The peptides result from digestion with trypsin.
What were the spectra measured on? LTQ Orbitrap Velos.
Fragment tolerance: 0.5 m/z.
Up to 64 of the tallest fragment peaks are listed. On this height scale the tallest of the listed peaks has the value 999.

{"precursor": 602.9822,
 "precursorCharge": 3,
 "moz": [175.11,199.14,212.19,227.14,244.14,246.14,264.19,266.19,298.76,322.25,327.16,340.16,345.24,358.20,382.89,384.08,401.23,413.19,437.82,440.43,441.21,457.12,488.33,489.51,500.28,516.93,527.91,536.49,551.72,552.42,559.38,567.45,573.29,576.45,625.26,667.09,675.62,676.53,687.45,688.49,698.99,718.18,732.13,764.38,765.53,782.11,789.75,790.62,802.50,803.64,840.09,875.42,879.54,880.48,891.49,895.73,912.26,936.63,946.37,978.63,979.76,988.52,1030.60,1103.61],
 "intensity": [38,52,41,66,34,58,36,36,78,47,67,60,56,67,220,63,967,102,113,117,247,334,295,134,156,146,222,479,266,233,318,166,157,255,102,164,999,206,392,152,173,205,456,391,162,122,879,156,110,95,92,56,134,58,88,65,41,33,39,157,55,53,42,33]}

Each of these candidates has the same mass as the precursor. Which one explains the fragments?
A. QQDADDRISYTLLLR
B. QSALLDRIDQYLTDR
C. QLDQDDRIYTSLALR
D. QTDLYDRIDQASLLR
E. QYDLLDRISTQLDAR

It is D, QTDLYDRIDQASLLR. Matched b and y ions: 8 for A, 3 for B, 5 for C, 13 for D and 6 for E.

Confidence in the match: 99%
Fragment matches: 175.11 -> y1+, 212.19 -> b2-H2O+, 327.16 -> b3-H2O+, 345.24 -> b3+, 401.23 -> y3+, 437.82 -> b7-H2O++, 441.21 -> b4-NH3+, 488.33 -> y4+, 536.49 -> y9++, 559.38 -> y5+, 625.26 -> b10++, 675.62 -> y11++, 687.45 -> y6+, 688.49 -> y6+ isotope, 718.18 -> b6-H2O+, 732.13 -> y12++, 789.75 -> y13++, 802.50 -> y7+, 840.09 -> y14++, 875.42 -> b7-NH3+, 988.52 -> b8-NH3+, 1103.61 -> b9-NH3+